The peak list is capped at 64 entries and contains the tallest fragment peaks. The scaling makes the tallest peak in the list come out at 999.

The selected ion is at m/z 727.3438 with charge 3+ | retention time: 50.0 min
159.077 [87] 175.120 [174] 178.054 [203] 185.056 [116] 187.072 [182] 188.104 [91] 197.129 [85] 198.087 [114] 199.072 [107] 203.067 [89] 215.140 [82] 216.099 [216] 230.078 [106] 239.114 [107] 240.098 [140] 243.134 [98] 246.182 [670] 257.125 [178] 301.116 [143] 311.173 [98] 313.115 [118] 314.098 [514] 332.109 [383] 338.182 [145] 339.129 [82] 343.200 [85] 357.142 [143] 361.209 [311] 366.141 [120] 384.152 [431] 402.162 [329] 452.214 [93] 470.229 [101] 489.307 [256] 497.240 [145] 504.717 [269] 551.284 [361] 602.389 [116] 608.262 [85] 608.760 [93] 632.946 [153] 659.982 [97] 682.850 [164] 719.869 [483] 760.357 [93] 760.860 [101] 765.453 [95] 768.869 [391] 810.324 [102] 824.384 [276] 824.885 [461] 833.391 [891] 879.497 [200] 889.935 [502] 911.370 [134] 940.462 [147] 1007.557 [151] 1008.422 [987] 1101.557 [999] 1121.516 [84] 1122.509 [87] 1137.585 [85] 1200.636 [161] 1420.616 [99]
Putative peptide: ADNTIEGDNNEQNYIKDVK
Confidence in the match: very high
Mods: none
Chemical formula: C90H142N26O37
Calculated mass: 2179.0029 Da
Intensity explained: 49%
Bonds covered: 13 of 18
Taxon: Homo sapiens
Peak labels: y14(2+) = 833.391 | y2 = 246.182 | y15(2+) = 889.935 | y14-NH3(2+) = 824.885 | b4-H2O = 384.152 | y13(2+) = 768.869 | b4 = 402.162 | y3 = 361.209 | y14-H2O(2+) = 824.384 | y4 = 489.307 | internal NT = 216.099 | y7 = 879.497 | b2 = 187.072 | y11(2+) = 682.850 | y8 = 1007.557 | y16(2+) = 940.462 | b5-H2O = 497.240 | b3 = 301.116 | y5 = 602.389 | internal NT-H2O = 198.087 | internal DN = 230.078 | y13-NH3(2+) 13C = 760.860 | internal IE = 243.134 | y6 = 765.453 | y13-NH3(2+) = 760.357 | internal NT-CO = 188.104 | a2 = 159.077 | y3-H2O = 343.200 | internal TI-H2O = 197.129 | internal TI = 215.140

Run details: Species: Homo sapiens. Protease for the digest: trypsin. The peptide ions were fragmented by HCD.